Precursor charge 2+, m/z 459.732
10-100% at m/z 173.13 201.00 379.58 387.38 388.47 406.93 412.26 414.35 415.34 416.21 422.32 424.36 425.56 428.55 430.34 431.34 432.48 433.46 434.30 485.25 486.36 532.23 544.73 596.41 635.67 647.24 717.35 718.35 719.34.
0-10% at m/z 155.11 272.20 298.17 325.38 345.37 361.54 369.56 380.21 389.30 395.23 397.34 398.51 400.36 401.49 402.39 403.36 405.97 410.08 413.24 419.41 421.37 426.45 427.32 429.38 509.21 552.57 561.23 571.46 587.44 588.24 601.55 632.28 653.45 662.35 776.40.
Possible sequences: {"AEADAYIR[Label:13C(6)15N(4)]": 0.98}
Mods: a heavy SILAC label on R8 | Calculated monoisotopic mass: 917.4482 Da | Explained intensity: 27% | Cleavages seen: 5 of 7 | Protein match: Microtubule-associated protein 1B (MAP1B, P46821) | Precursor neutral mass: 917.449 Da | Order not shown by the fragments: A5-Y6, I7-R8
Fragment annotation:
a2 173.13
b2 201.00
b3 272.20
y2 298.17
y7++ 424.36
y4 532.23
y5 647.24
y6 718.35
y6 13C 719.34

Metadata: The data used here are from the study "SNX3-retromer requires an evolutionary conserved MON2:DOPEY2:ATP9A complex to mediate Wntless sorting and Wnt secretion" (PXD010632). Sample source (organism): Homo sapiens. SILAC-labelled (light/medium/heavy) RPE-1 cells lysed in NP40 buffer; GFP nanotrap immunoisolation; pooled beads eluted in LDS buffer; SDS-PAGE separation; LC-MS/MS on LTQ Orbitrap Velos. The sample: strain: RPE-1; material: cell lysate; extract: GFP nanotrap immunoprecipitation; silac channels: GFP (light), GFP-SNX3 (medium), GFP-SNX12 (heavy). Protease used: trypsin. For these measurements the instrument was LTQ Orbitrap Velos and fragmentation was done by CID. Fragment m/z values are accurate only to about 0.5.